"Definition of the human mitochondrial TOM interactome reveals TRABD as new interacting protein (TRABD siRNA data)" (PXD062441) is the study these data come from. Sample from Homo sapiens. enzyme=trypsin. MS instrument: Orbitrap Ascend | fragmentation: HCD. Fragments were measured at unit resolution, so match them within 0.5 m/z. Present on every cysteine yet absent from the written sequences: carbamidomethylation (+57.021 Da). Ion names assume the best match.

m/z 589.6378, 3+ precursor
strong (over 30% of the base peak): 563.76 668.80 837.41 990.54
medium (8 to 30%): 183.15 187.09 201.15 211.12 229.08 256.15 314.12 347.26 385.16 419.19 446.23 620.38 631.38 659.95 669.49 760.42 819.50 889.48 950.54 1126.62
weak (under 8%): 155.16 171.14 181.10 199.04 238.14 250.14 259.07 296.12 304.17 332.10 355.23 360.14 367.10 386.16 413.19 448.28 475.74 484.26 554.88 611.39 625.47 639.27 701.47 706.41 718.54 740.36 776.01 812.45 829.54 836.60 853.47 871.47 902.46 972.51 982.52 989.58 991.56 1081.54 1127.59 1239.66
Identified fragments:
- y1+, 155.16
- y2+, 256.15
- y3+, 355.23
- y4+, 484.26
- y5+, 631.38
- y6+, 760.42
- y7+, 889.48
- y8+, 990.54
- y9+, 1126.62
- y9++, 563.76
- y10+, 1239.66
- y10++, 620.38
- y11++, 668.80
- y11+++, 446.23
- y12++, 718.54
- y13++, 776.01
- y14++, 819.50
- b3+, 332.10
- y2-H2O+, 238.14
- y7-H2O+, 871.47
- y8-H2O+, 972.51
- y10-H2O++, 611.39
- y11-H2O++, 659.95
- b2-H2O+, 199.04
- b3-H2O+, 314.12
- b4-H2O+, 413.19
- b9-H2O+, 989.58
- a3+, 304.17
- y8+ isotope, 991.56
- y9+ isotope, 1127.59
Possible identities:
1. ESDVPLK[Label:13C(6)15N(2)]TEEFEVTK[Label:13C(6)15N(2)]: high, 99%
Chemical formula: C65[13C]12H123N13[15N]4O29; Calculated monoisotopic mass: 1765.8957 Da; Precursor error: -2.3 ppm; Explained intensity: 56%; Bond coverage: 14 of 14; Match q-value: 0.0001; From protein: Myeloid-derived growth factor (MYDGF, Q969H8); Taxon: Homo sapiens; Observed mass: 1765.892 Da